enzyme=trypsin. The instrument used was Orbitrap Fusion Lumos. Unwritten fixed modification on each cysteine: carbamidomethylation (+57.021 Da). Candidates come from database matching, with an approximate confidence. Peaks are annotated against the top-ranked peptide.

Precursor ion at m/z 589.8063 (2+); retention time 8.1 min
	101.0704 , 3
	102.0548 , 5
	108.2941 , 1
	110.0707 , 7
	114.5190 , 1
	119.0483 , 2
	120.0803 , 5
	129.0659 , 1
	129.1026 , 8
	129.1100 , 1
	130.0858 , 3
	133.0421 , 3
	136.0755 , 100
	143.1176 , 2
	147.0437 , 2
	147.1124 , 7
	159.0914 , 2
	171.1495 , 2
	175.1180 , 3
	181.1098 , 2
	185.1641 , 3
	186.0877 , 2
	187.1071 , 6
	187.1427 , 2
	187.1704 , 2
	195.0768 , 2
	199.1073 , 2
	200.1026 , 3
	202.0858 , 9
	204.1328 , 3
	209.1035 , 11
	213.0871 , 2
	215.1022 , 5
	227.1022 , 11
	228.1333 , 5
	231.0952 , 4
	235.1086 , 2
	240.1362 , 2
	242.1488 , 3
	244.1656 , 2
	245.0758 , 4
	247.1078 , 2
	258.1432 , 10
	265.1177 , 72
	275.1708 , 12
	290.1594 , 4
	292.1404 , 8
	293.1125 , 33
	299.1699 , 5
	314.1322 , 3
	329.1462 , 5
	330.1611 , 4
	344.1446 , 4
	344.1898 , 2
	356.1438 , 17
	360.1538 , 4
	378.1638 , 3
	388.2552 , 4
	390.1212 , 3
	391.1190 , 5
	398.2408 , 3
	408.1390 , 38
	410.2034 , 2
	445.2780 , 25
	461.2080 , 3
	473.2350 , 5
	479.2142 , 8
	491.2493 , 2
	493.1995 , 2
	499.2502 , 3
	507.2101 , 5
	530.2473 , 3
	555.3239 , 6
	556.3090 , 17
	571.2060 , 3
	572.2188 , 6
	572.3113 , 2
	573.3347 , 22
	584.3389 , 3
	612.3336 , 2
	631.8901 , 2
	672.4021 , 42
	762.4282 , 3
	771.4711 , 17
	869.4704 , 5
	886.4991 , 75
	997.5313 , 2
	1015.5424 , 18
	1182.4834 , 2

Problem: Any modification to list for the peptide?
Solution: No reportable modification.

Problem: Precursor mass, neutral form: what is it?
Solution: 1177.598 Da, where the mass equals 2 times (m/z − 1.00728).

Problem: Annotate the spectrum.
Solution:
ion	m/z
imm(Y)	136.08
y8	886.50
a2	265.12
y6	672.40
b3	408.14
b2	293.11
y4	445.28
y5	573.33
y9	1015.54
y7	771.47
y5-NH3	556.31
y2	275.17
y2-NH3	258.14
y1-H2O	129.10
a4	479.21
y1	147.11
int. DV-CO	187.11
int. VQ	228.13
int. DV	215.10
int. QGL	299.17
b4	507.21
y8-NH3	869.47
imm(E)	102.05
y3	388.26
int. EDV	344.14
int. ED	245.08
imm(Q)	101.07
int. LQ	242.15
y1-NH3	130.09
int. VQGL	398.24
y9-H2O	997.53
int. QG	186.09

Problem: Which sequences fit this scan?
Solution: {"YEDVVQGLQK": "99%"}

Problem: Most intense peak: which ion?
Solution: m/z 136.0755, ion imm(Y), the immonium ion of tyrosine.

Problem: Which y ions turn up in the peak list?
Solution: y1, y2, y3, y4, y5, y6, y7, y8 and y9.

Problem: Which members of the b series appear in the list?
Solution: b2, b3 and b4.

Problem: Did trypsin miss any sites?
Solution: Missed sites: 0.